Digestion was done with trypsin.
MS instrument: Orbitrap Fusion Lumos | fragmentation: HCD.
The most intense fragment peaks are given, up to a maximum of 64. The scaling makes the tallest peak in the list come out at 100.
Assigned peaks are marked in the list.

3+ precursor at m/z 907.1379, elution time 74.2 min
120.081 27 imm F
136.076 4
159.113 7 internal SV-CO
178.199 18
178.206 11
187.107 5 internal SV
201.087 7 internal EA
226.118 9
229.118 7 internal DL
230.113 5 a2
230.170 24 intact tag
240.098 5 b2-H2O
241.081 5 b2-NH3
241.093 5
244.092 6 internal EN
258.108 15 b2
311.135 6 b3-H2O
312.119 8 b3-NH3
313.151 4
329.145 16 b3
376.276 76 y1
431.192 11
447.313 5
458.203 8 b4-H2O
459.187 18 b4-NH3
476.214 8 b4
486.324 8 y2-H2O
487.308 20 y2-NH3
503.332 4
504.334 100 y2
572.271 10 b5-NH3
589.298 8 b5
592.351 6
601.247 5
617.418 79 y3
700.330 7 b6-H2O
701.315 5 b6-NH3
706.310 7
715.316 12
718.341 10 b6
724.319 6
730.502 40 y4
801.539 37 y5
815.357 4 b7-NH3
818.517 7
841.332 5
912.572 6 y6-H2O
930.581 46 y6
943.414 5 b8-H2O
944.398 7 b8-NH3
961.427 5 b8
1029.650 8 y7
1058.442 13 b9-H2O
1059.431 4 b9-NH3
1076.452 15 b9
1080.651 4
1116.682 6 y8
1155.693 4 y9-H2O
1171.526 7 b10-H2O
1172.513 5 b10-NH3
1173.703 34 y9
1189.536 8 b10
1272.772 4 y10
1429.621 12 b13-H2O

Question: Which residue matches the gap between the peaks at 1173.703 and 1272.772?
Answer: The distance between the peaks is 99.069, which fits the residue mass of valine (V), 99.068.

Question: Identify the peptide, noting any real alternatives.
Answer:
1) QEAFLENEDLGNSVGSVEALLQK[TMT6plex] (99%)